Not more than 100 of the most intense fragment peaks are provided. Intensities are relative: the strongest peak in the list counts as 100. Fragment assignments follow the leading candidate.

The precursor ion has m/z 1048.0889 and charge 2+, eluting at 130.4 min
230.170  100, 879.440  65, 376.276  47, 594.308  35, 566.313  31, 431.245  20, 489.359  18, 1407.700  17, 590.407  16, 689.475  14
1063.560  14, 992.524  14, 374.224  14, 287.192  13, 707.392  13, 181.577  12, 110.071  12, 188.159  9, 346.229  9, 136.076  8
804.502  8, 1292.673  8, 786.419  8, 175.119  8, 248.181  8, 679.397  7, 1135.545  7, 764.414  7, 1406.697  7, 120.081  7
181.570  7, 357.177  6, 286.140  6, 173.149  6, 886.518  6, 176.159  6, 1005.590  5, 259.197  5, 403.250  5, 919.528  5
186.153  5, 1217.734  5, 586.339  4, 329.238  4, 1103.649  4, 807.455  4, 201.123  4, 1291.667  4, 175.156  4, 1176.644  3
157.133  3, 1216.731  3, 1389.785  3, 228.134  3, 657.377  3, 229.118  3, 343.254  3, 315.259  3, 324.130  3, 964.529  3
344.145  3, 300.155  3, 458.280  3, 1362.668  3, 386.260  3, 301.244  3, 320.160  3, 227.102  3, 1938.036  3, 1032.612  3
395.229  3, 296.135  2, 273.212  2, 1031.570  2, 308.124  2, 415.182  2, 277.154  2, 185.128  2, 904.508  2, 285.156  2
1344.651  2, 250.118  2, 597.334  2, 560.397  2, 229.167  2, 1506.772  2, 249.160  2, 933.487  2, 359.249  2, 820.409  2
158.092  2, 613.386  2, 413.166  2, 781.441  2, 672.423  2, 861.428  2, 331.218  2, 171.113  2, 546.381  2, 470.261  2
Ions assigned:
| m/z | ion |
|---|---|
| 136.076 | imm. Y |
| 157.133 | internal-IA-CO |
| 171.113 | internal-LG |
| 185.128 | internal-IA |
| 201.123 | internal-VT |
| 229.118 | internal-DI |
| 230.170 | tag ion |
| 249.160 | internal-YL-CO |
| 259.197 | a1 |
| 277.154 | internal-YL |
| 286.140 | internal-LGD |
| 287.192 | b1 |
| 300.155 | internal-DIA |
| 308.124 | internal-SGY |
| 344.145 | internal-IDD |
| 346.229 | a2 |
| 357.177 | internal-GDIA |
| 359.249 | y1-NH3 |
| 374.224 | b2 |
| 376.276 | y1 |
| 403.250 | a3 |
| 415.182 | internal-AIDD |
| 431.245 | b3 |
| 489.359 | y2 |
| 566.313 | a4 |
| 590.407 | y3 |
| 594.308 | b4 |
| 657.377 | y10-H2O++ |
| 679.397 | a5 |
| 689.475 | y4 |
| 707.392 | b5 |
| 764.414 | b6 |
| 804.502 | y5 |
| 861.428 | b7-H2O |
| 879.440 | b7 |
| 919.528 | y6 |
| 964.529 | a8 |
| 992.524 | b8 |
| 1032.612 | y7 |
| 1063.560 | b9 |
| 1103.649 | y8 |
| 1176.644 | b10 |
| 1216.731 | y9 |
| 1217.734 | y9 isotope |
| 1291.667 | b11 |
| 1406.697 | b12 |
Sequence: [+229.1629]-GSGYLGDIAIDDVTLK[+229.1629]
Chance of being right: 99%
Modified residues: a TMT 6/10/11-plex tag on the N-terminus and a TMT 6/10/11-plex tag on K16
Chemical formula: C88[13C]8H157N19[15N]2O30
Calculated monoisotopic mass: 2094.1614 Da
Mass error: +0.9 ppm
Bond coverage: 15 of 15
Protein match: MAM domain-containing glycosylphosphatidylinositol anchor protein 1 (Mdga1, Q0PMG2)
Location: 898-913
Species: Mus musculus

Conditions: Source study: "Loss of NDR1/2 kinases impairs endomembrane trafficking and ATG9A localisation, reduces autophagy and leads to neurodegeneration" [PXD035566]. Derived from Mus musculus. The sample: strain: C57BL/6J background; material: hippocampus; time: postnatal day 20; extract: total proteome (phospho-enrichment flow-through), high-pH reversed-phase fraction; tmt mix: 5 control and 5 Ndr1/2 double knockout hippocampi; fraction: high-pH fraction 4. Digest: trypsin. Note that the data were acquired on Orbitrap Eclipse with HCD fragmentation.